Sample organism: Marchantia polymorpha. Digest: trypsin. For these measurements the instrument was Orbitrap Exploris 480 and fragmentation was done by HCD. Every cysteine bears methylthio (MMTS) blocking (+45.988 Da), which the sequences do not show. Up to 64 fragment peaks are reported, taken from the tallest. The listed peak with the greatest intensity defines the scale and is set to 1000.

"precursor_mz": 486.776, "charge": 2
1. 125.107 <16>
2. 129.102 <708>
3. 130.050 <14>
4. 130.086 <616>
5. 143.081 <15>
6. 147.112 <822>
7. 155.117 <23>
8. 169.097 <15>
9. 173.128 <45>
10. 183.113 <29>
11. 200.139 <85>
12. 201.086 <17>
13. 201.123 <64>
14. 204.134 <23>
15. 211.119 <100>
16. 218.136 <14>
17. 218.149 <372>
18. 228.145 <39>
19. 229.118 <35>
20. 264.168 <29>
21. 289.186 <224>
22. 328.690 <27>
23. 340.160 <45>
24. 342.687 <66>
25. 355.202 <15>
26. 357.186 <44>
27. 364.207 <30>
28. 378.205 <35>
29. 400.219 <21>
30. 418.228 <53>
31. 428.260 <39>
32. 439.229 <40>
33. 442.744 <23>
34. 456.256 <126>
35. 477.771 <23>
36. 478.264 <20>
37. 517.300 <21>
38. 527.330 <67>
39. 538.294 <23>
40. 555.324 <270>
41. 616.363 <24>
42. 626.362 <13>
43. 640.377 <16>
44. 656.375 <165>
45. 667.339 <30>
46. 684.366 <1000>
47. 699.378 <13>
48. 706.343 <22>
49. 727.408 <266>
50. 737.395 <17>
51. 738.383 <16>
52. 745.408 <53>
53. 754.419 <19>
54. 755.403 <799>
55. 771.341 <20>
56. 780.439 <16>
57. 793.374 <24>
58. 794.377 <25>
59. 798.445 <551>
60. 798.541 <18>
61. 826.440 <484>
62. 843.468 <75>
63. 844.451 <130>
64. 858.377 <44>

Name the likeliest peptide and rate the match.
1. AREVVEAAK 0.99

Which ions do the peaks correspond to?
147.112: y1 +K
218.149: y2 +A
289.186: y3 +A
418.228: y4 +E
517.300: y5 +V
616.363: y6 +V
745.408: y7 +E
228.145: b2 +AR
357.186: b3 +E
456.256: b4 +V
555.324: b5 +V
684.366: b6 +E
342.687: b6++
755.403: b7 +A
378.205: b7++
826.440: b8 +A
129.102: y1-H2O
130.086: y1-NH3
200.139: y2-H2O
201.123: y2-NH3
400.219: y4-H2O
442.744: y8-NH3++
211.119: b2-NH3
340.160: b3-NH3
439.229: b4-NH3
538.294: b5-NH3
667.339: b6-NH3
737.395: b7-H2O
738.383: b7-NH3
428.260: a4
527.330: a5
656.375: a6
727.408: a7
798.445: a8
477.771: precursor-H2O++
478.264: precursor-NH3++
143.081: int. AA
201.086: int. EA
229.118: int. EV

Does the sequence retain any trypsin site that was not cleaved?
Missed cleavage count: 1; located after R2.

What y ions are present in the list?
y1, y2, y3, y4, y5, y6 and y7.